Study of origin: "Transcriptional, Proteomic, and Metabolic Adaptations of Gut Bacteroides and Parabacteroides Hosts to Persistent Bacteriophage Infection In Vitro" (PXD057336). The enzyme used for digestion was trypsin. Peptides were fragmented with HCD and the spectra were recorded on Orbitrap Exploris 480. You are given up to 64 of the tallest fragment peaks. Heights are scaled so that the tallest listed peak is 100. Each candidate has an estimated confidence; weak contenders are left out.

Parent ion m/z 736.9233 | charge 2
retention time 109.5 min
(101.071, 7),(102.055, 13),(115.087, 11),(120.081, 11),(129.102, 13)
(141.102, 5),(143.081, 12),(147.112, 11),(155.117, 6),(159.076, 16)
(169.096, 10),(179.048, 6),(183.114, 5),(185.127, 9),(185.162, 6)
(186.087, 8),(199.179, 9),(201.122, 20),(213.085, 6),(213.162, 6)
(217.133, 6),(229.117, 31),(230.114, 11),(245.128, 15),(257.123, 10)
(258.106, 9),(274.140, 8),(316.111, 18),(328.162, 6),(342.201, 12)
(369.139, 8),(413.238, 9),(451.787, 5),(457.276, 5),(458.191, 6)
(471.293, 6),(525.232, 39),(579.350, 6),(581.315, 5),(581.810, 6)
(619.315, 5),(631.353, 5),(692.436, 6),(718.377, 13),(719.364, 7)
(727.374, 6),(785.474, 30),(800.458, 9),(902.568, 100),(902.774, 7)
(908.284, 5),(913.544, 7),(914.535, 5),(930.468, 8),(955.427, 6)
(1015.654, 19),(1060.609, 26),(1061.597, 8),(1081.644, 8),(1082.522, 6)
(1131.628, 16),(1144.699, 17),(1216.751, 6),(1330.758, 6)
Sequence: DLLAFQPDIVTIK [99%]
PTMs: none
Molecular formula: C69H113N15O20
Error: +2.3 ppm
Precursor neutral mass: 1471.832 Da
Residues whose order the peaks leave open: D1-L2, P7-I12
Matched peaks: 101.07 Q immonium | 120.08 F immonium | 129.10 y(1)-H2O | 147.11 y(1) | 201.12 a(2) | 229.12 b(2) | 342.20 b(3) | 413.24 b(4) | 457.28 y(8)^2 | 785.47 y(7) | 913.54 y(8) | 1060.61 y(9) | 1131.63 y(10)